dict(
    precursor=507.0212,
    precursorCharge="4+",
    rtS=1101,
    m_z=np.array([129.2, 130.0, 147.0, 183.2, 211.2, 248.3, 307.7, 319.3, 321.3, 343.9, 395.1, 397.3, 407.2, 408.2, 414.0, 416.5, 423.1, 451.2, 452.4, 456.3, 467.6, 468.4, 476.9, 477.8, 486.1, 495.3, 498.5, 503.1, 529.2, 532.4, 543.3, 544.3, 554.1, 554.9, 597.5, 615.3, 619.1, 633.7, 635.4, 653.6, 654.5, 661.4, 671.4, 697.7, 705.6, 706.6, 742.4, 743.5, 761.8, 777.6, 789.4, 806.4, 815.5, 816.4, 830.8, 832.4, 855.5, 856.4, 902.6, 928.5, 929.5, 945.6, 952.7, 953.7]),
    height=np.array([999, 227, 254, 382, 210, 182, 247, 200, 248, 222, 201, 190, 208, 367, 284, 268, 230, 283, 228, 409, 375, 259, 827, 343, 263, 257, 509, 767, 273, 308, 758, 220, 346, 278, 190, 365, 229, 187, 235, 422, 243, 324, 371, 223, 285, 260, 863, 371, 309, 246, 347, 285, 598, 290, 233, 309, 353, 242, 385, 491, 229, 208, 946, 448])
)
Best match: (+43.01)-KGHHEAEIKPLAQSHATK (confidence 0.70); alternatively (+43.01)-KGHHEAELKPLAQSHATK (confidence 0.15)
Measured neutral mass: 2024.056 Da
Fragment ions, taking the likeliest candidate: {"129.2": "y1-H2O", "147.0": "y1", "211.2": "b2-H2O", "248.3": "y2", "319.3": "y3", "456.3": "y4", "476.9": "y9^2+", "495.3": "b13^3+", "543.3": "y5", "544.3": "y5 isotope", "554.1": "y15^3+", "597.5": "y11^2+", "615.3": "b5-NH3", "671.4": "y6", "697.7": "y13^2+", "742.4": "y7", "743.5": "y7 isotope", "761.8": "y14^2+", "830.8": "y15^2+", "832.4": "b7", "855.5": "y8", "856.4": "y8 isotope", "928.5": "b8-NH3", "929.5": "b8-NH3 isotope", "945.6": "b8", "952.7": "y9", "953.7": "y9 isotope"}

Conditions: This one is from Homo sapiens. Three physically active volunteers drank deuterium oxide daily for 12 days, with vastus lateralis biopsies taken on days 8 and 12. Label-free proteomics measured protein abundance and fractional turnover from peptide mass isotopomer changes, to compare turnover in fractional, molar and absolute units. Recorded for this sample: material: vastus lateralis muscle; clinical group: healthy, physically active; treatment: daily deuterium oxide (D2O) intake; time: day 8 of D2O intake. Proteins were subjected to digestion with trypsin. The peptide ions were fragmented by HCD; the mass spectrometer was Q Exactive HF. Fragments were measured at unit resolution, so match them within 0.5 m/z.